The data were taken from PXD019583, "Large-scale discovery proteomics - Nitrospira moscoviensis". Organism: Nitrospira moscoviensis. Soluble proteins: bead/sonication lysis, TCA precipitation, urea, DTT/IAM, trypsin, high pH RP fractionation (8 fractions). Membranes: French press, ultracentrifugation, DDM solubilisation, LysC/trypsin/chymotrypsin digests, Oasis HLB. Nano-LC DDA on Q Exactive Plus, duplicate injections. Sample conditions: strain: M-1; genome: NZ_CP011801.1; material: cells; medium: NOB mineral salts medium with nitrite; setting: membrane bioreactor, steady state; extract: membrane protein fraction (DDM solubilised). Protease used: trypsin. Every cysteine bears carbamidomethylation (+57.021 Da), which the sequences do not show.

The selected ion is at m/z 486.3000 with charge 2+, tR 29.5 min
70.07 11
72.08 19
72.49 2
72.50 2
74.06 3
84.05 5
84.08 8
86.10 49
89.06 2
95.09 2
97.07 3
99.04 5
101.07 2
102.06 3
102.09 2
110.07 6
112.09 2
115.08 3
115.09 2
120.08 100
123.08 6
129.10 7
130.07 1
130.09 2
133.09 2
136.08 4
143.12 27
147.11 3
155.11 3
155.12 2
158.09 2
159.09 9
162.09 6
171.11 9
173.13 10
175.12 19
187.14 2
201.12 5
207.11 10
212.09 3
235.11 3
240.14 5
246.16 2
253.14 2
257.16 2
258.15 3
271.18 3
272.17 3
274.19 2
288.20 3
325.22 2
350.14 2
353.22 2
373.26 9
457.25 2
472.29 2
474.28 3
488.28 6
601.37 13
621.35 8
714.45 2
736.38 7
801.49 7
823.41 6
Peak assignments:
86.10 immonium L/I
143.12 a2
72.08 immonium V
175.12 y1
601.37 y5
171.11 b2
373.26 y3
801.49 y7
488.28 y4
240.14 b3-H2O
258.15 b3
158.09 y1-NH3
257.16 y2-NH3
112.09 immonium R-NH3
274.19 y2
353.22 b4-H2O
First choice: GLSILDVVR (99%)
Chemical formula: C43H78N12O13 | Error: +4.4 ppm | Backbone bonds with an ion: 7 of 8 | From protein: Acriflavin resistance protein acrB (acrB, A0A0K2G7X4) | Organism: Nitrospira moscoviensis | Observed mass: 970.585 Da | Residues the ladder does not order: G1-L2
Further peaks fit a co-eluting peptide: FSDFWLR/2 at m/z 485.74, with b2 235.11, y2 288.20, b3 350.14, y3 474.28, y4 621.35, y5 736.38, y6 823.41